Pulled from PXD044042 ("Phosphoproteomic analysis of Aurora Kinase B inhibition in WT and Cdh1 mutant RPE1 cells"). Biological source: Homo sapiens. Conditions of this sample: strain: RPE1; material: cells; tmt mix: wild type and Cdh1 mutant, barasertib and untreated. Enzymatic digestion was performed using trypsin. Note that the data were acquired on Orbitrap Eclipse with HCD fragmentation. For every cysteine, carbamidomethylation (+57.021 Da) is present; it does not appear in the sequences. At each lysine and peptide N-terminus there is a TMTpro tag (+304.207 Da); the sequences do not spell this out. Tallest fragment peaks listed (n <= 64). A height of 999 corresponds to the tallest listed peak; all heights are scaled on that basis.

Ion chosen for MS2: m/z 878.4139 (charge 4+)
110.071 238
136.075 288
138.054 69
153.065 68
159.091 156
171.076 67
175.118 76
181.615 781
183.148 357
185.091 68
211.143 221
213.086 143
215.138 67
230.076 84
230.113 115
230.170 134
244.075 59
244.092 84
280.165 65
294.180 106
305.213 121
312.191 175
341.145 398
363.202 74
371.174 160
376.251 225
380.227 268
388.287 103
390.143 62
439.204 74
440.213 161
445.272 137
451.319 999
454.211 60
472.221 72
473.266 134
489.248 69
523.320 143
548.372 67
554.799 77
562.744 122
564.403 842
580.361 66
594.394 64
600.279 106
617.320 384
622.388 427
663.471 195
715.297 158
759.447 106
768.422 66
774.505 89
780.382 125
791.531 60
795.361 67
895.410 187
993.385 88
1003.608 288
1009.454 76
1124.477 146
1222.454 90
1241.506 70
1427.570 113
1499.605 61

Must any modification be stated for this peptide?
The answer is yes: phosphorylation on S2.

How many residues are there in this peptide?
A total of 25 residues.

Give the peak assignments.
136.075 -> immonium Y | 183.148 -> int(PI-CO) | 185.091 -> int(PD-CO) | 211.143 -> int(PI) | 213.086 -> int(PD) | 215.138 -> int(IT) | 230.076 -> int(DN) | 230.113 -> int(TQ) | 244.092 -> int(DQ) | 294.180 -> int(PIT-H2O) | 305.213 -> tag ion | 312.191 -> int(PIT) | 341.145 -> int(QPD) | 371.174 -> int(PLC) | 376.251 -> b1 | 390.143 -> int(CTQ) | 440.213 -> int(PDQV) | 445.272 -> b2-H3PO4 | 451.319 -> y1 | 472.221 -> int(TPLC) | 564.403 -> y2 | 600.279 -> int(PLCTQ) | 617.320 -> b4-H3PO4 | 663.471 -> y3 | 715.297 -> b4 | 774.505 -> y4-NH3 | 780.382 -> b5-H3PO4 | 791.531 -> y4 | 895.410 -> b6-H3PO4 | 993.385 -> b6 | 1003.608 -> y6 | 1009.454 -> b7-H3PO4 | 1124.477 -> b8-H3PO4 | 1222.454 -> b8 | 1499.605 -> b11-H3PO4

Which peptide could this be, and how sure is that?
AS[Phospho]GDYDNDCTNPITPLCTQPDQVIK, near certain

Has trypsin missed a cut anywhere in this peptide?
No, none.